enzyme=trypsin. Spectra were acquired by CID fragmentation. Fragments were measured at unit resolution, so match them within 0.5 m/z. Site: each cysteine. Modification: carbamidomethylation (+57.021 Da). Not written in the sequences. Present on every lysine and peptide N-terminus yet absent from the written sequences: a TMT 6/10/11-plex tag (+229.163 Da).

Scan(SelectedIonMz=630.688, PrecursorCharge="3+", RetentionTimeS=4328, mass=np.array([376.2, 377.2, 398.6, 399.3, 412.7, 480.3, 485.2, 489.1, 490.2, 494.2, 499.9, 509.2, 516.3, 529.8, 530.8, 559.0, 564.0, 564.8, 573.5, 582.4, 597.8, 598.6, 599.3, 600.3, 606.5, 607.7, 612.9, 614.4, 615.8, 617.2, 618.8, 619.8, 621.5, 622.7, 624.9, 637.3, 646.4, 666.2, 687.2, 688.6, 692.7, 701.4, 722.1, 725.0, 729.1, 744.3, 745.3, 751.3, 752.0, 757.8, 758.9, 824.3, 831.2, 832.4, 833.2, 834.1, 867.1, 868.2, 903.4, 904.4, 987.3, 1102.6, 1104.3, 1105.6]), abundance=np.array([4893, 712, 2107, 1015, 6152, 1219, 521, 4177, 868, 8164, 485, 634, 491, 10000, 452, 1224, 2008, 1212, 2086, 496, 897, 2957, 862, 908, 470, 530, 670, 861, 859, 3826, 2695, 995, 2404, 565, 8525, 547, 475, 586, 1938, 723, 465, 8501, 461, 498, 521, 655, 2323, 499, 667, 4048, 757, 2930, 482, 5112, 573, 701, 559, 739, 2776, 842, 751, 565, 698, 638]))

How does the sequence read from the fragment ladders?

Precursor: m/z 630.688; charge: 3+; neutral mass: 1889.042 Da.

y ladder as read from the C-terminus, with water plus a proton (19.018) as the base:
y1 376.2: +357.2 = K(+229.16)
y2 489.1: +112.9 = L/I
y3 617.2: +128.1 = Q
y4 745.3: +128.1 = Q
y5 832.4: +87.1 = S
y6 903.4: +71.0 = A
Beyond the last y ion, up to the whole peptide (MH+): 986.6 = a gap of unknown composition

b ladder (N-terminus first), start = proton (1.007):
b? 559.0: +558.0 = a gap of unknown composition
b? 687.2: +128.2 = possibly Q, or A + G (order not shown)
b? 824.3: +137.1 = H
b? 987.3: +163.0 = Y

Together the steps give [gap 558.0][gap 128.2]HYASQQLK, with each open stretch written as its mass. Read L as L or I.

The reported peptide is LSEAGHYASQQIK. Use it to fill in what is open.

558.0 = [TMT6plex]-LSE (calculated 558.322)
128.2 = AG (calculated 128.059)
Total: 1889.041 Da calculated, 1889.042 Da from the precursor.

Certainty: near certain
Peaks accounted for: y1 +K = 376.2, y2 +I = 489.1, y3 +Q = 617.2, y4 +Q = 745.3, y5 +S = 832.4, y6 +A = 903.4, y10++ = 666.2, b3 +LSE = 559.0, b5 +AG = 687.2, b6 +H = 824.3, b6++ = 412.7, b7 +Y = 987.3, b7++ = 494.2, b8++ +A = 529.8, b9++ +S = 573.5, b10++ +Q = 637.3, b11++ +Q = 701.4, b12++ +I = 757.8, y3-NH3 = 600.3, y1 13C = 377.2, y2 13C = 490.2, y5 13C = 833.2, y6 13C = 904.4